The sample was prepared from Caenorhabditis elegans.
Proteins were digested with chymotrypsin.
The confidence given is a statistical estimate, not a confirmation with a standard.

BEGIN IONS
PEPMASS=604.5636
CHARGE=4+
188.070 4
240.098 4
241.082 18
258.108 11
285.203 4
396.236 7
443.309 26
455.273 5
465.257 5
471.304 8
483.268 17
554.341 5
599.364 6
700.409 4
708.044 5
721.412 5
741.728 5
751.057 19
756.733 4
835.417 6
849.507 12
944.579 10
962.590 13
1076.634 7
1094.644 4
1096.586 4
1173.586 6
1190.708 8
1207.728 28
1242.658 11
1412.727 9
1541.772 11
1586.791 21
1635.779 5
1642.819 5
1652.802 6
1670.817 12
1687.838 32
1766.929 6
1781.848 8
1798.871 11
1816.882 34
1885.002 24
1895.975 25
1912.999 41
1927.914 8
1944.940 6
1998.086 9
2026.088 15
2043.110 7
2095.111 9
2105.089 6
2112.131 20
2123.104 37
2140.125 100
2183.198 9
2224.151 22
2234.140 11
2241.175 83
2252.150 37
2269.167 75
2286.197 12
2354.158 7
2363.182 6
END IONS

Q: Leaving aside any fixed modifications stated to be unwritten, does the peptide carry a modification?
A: The answer is no.

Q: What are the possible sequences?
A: RKSVQETNTEARRVQEINEQ
Confidence: 0.99

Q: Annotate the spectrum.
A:
258.108,y(2)-H2O
285.203,b(2)
443.309,a(4)
471.304,b(4)
599.364,b(5)
835.417,y(14)-H2O++
1173.586,b(10)
1242.658,y(10)
1586.791,y(13)
1670.817,y(14)-NH3
1687.838,y(14)
1766.929,b(15)-NH3
1798.871,y(15)-H2O
1816.882,y(15)
1885.002,a(16)
1895.975,b(16)-NH3
1912.999,b(16)
1927.914,y(16)-NH3
1944.940,y(16)
1998.086,a(17)
2026.088,b(17)
2112.131,a(18)
2123.104,b(18)-NH3
2140.125,b(18)
2241.175,a(19)
2252.150,b(19)-NH3
2269.167,b(19)

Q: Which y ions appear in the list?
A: y10, y13, y14, y15 and y16.

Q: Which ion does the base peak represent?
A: m/z 2140.125 is due to b(18), that is, the first 18 residues (RKSVQETNTEARRVQEIN), charge 1+.